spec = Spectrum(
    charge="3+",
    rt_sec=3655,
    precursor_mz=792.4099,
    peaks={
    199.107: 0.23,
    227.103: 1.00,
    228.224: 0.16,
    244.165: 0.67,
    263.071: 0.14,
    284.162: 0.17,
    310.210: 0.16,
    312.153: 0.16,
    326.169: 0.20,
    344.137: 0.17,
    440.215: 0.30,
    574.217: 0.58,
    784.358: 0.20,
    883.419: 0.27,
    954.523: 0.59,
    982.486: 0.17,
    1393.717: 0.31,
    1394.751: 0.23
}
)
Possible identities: {"M[Oxidation]DPDVPLVVPEVNPEAVNSIPK": 0.90}
Error: -0.5 ppm; Species: Caulobacter vibrioides; Precursor neutral mass: 2374.208 Da
Fragment assignments:
- internal-PE-CO, 199.107
- internal-PE, 227.103
- y2, 244.165
- b2, 263.071
- internal-VPL, 310.210
- internal-PDV, 312.153
- internal-VPE, 326.169
- internal-PEVN, 440.215
- b5, 574.217
- b7, 784.358
- b8, 883.419
- y9, 954.523
- b9, 982.486
- y13, 1393.717

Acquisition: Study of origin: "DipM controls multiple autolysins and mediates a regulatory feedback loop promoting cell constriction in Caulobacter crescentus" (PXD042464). Sample from Caulobacter vibrioides. The sample: strain: NA1000 derivative; material: cells; extract: anti-FLAG co-immunoprecipitation after formaldehyde crosslinking. For digestion, trypsin was used. Instrument: Q Exactive Plus (fragmentation by HCD).